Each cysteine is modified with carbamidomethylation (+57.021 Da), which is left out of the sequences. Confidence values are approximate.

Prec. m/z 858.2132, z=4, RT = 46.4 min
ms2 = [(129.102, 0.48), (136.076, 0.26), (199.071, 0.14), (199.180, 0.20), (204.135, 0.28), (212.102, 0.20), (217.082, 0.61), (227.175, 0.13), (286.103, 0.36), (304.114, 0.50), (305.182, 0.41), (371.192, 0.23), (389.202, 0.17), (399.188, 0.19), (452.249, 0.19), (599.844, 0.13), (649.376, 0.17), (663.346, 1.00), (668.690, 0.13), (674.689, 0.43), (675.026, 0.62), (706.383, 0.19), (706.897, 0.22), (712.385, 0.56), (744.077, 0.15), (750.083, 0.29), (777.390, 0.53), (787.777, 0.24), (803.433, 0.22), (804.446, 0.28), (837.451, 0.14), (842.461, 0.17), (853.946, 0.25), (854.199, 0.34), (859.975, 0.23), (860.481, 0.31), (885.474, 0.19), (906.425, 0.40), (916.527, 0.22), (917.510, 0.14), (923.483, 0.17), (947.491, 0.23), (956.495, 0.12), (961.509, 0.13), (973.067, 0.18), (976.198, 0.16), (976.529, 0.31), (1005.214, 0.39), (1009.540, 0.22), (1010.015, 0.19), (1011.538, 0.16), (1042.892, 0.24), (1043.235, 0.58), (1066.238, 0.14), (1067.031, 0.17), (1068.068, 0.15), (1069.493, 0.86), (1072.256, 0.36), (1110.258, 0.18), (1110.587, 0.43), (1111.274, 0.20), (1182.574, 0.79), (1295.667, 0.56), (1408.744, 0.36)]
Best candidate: TDSLSSLRPIKVDSQEHKIILYENPNFTGK, firm, 99%
Modifications: none; Molecular formula: C152H245N41O49; Error: +8.7 ppm; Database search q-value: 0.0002; From protein: Beta-crystallin B2 (CRYBB2, P43320); Protein positions: 91-120; Organism: Homo sapiens; Measured neutral mass: 3428.824 Da; Stretches of unproven order: S6-K11, S14-E16, P25-N26, G29-K30
Peak labels: 129.102 is y1-H2O | 136.076 is imm. Y | 199.071 is b2-H2O | 199.180 is int(II-CO) | 204.135 is y2 | 212.102 is int(NP) | 217.082 is b2 | 227.175 is int(II) | 286.103 is b3-H2O | 304.114 is b3 | 305.182 is y3 | 389.202 is y7++ | 399.188 is b4-H2O | 452.249 is y4 | 599.844 is b11++ | 649.376 is b12++ | 663.346 is y6 | 674.689 is b18+++ | 675.026 is b18+++ isotope | 706.897 is b13++ | 712.385 is b19+++ | 750.083 is b20+++ | 777.390 is y7 | 787.777 is b21+++ | 837.451 is y14++ | 853.946 is precursor-NH3++++ | 854.199 is precursor-NH3++++ isotope | 906.425 is y8 | 947.491 is b17++ | 976.198 is y25+++ | 976.529 is y25+++ isotope | 1005.214 is y26+++ | 1009.540 is y17++ | 1011.538 is b18++ | 1042.892 is y27+++ | 1043.235 is y27+++ isotope | 1067.031 is y18++ | 1068.068 is b19++ | 1069.493 is y9 | 1110.258 is y29+++ | 1110.587 is y29+++ isotope | 1182.574 is y10 | 1295.667 is y11 | 1408.744 is y12

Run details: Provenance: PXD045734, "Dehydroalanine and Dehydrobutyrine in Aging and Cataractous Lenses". Origin (species): Homo sapiens. Lens regions homogenized and split into water-soluble, urea-soluble and urea-insoluble fractions; reduced, alkylated, trypsin-digested, STAGE-tip cleaned; nanoLC C18 90-min gradient, Q Exactive Plus, data-dependent HCD MS/MS. The protein sample was treated with trypsin for digestion. Ion dissociation was performed by HCD.